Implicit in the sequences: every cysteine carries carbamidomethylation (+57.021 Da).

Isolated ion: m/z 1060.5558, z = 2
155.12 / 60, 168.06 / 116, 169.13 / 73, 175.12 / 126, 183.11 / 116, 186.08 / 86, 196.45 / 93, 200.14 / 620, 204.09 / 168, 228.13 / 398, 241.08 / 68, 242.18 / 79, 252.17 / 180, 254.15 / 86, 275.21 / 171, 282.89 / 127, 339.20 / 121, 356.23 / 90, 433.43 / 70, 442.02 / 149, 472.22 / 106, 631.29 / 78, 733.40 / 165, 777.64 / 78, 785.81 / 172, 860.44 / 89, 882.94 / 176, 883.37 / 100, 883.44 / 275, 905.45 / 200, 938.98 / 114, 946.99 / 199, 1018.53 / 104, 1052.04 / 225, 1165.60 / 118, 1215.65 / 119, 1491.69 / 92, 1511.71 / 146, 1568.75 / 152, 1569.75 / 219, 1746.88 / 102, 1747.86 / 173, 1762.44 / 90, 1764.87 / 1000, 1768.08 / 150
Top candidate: NLKPVGSMQFLGDEETVKK, probability 99%
PTMs: none
Chemical formula: C93H154N24O30S
Precursor error: -0.6 ppm
Explained intensity: 68%
Cleavages seen: 9 of 18
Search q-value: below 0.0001
From protein: Phosphoglycerate mutase (pgam1b, A0A671TEY4)
Protein's organism: Sparus aurata
Peaks accounted for: 200.14 -> a(2), 228.13 -> b(2), 242.18 -> internal-LK, 254.15 -> internal-PVG, 275.21 -> y(2), 339.20 -> b(3)-17, 356.23 -> b(3), 472.22 -> internal-PVGSM, 733.40 -> y(6), 882.94 -> y(16)(2+), 883.44 -> y(16)(2+) M+1, 905.45 -> y(8), 946.99 -> y(17)(2+), 1018.53 -> y(9), 1052.04 -> parent-17(2+), 1165.60 -> y(10), 1215.65 -> b(11), 1511.71 -> y(13), 1568.75 -> y(14), 1569.75 -> y(14) M+1, 1746.88 -> y(16)-18, 1747.86 -> y(16)-17, 1764.87 -> y(16)

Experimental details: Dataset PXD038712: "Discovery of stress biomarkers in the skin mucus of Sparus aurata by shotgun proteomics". This sample is of Sparus aurata origin. Recorded for this sample: material: skin mucus; treatment: hypoxia. Peptides were produced with trypsin as the protease. Spectra from Q Exactive.